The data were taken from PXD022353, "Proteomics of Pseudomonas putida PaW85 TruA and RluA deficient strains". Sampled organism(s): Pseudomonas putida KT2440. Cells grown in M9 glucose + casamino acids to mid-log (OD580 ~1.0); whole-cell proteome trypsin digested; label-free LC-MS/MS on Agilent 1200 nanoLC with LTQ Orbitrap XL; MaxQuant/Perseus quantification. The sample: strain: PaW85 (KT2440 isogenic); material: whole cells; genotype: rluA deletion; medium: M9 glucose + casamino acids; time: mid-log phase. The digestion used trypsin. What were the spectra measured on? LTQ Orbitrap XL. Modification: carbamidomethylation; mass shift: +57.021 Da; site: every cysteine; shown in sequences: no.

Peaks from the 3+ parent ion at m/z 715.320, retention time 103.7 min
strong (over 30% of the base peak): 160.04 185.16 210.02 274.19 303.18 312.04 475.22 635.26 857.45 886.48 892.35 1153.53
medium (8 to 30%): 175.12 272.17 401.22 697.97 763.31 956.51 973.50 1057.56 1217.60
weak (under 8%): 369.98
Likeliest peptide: YRIFNADGSEVEQCGN[+0.9840]GAR
Conf.: 90%
Theoretical neutral mass: 2142.9389 Da | Intensity explained: 28% | Backbone bonds with an ion: 7 of 18 | Protein: Diaminopimelate epimerase (dapF, Q88CF3) | Residues: 62-80 | Organism: Pseudomonas putida
Marked peaks: 1153.53: b10, 892.35: y8, 475.22: y5, 303.18: y3, 635.26: y6, 763.31: y7, 175.12: y1